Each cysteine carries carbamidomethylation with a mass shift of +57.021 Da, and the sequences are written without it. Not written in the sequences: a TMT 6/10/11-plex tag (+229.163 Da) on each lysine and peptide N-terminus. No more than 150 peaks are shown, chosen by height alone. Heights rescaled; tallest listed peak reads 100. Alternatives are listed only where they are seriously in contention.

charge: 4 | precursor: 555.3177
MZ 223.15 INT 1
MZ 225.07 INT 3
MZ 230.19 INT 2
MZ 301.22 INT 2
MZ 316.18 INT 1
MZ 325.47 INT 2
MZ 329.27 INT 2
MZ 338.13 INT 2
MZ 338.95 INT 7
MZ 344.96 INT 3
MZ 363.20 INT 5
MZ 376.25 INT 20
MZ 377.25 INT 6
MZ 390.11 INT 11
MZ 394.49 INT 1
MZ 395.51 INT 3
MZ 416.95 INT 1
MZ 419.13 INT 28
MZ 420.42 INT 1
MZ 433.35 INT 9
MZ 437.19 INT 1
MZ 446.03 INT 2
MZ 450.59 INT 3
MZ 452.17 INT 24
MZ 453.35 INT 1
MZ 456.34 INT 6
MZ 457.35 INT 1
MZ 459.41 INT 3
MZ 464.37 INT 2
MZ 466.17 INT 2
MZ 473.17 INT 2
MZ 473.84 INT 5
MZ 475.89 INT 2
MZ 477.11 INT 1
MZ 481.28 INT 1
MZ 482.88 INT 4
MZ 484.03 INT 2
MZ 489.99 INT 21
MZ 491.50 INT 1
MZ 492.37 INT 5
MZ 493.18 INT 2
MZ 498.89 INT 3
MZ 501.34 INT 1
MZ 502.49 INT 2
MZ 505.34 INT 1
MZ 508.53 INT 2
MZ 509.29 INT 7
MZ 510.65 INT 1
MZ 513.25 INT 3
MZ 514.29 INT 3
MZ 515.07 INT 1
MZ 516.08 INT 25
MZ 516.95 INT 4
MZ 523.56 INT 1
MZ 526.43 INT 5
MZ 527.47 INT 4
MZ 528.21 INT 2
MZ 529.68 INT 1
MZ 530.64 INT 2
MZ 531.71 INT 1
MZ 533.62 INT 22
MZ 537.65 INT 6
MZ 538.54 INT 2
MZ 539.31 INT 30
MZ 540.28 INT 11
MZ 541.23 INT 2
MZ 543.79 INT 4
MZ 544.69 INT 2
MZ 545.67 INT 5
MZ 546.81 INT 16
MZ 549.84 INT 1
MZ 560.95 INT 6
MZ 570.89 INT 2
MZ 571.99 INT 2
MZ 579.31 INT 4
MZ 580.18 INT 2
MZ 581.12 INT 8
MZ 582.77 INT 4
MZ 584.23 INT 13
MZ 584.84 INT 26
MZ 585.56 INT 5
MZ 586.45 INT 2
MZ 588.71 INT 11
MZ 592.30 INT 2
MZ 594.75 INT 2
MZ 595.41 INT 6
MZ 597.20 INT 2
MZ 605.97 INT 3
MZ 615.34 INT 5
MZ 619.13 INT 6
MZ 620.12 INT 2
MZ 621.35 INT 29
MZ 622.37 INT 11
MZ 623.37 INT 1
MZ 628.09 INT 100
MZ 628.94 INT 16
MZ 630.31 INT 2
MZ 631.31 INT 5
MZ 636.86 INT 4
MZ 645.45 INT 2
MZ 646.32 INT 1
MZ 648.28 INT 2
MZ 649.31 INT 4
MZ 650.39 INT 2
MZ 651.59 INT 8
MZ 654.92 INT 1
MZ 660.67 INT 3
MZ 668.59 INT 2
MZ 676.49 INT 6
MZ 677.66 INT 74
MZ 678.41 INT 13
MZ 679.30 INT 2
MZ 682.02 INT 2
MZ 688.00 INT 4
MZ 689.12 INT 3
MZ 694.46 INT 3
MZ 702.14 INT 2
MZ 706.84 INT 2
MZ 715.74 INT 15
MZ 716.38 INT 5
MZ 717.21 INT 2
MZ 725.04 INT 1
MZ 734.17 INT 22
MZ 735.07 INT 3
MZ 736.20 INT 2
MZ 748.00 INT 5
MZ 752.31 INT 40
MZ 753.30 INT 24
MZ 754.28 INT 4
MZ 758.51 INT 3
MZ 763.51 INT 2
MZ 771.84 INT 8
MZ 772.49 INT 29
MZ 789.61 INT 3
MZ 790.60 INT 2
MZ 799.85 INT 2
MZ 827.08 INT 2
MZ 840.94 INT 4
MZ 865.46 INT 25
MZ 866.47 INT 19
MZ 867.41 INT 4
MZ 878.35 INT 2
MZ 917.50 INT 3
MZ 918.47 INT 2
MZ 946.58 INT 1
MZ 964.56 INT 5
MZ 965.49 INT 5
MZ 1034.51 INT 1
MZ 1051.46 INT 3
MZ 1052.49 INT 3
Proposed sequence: VYEMLVSHIQLHYK (prob. 99%)
Modified residues: only the fixed ones
Formula: C98[13C]8H166N22[15N]2O25S
Monoisotopic mass: 2217.2386 Da
Precursor error: +1.4 ppm
Cleavages seen: 11 of 13
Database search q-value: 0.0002
Protein match: Tuberin (TSC2, P49815)
Species: Homo sapiens
Fragment ions: [(376.25, "y1 +K"), (539.31, "y2 +Y"), (917.50, "y5 +QLH"), (516.08, "y6(2+) +I"), (584.84, "y7(2+) +H"), (390.11, "y7(3+)"), (628.09, "y8(2+) +S"), (419.13, "y8(3+)"), (677.66, "y9(2+) +V"), (452.17, "y9(3+)"), (734.17, "y10(2+) +L"), (489.99, "y10(3+)"), (533.62, "y11(3+) +M"), (492.37, "b2 +VY"), (621.35, "b3 +E"), (752.31, "b4 +M"), (865.46, "b5 +L"), (433.35, "b5(2+)"), (964.56, "b6 +V"), (1051.46, "b7 +S"), (651.59, "b9(2+) +HI"), (715.74, "b10(2+) +Q"), (377.25, "y1 M+1"), (493.18, "b2 M+1"), (540.28, "y2 M+1"), (622.37, "b3 M+1"), (753.30, "b4 M+1"), (918.47, "y5 M+1")]

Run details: Derived from Homo sapiens. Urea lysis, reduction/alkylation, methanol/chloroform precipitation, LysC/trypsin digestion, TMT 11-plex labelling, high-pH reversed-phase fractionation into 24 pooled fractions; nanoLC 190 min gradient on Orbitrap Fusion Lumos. Experimental condition: run type: fraction series; strain: Jurkat; material: cells; health: T-cell acute lymphoblastic leukemia cell line; time: 4 hours; tmt channels: vehicle (DMSO) x3, ALV1 1 µM, ALV2 1 µM; fraction: 4. Cleavage enzyme: trypsin. MS/MS on Orbitrap Fusion Lumos, fragmentation by CID. MS2 resolution: low (0.5 m/z tolerance).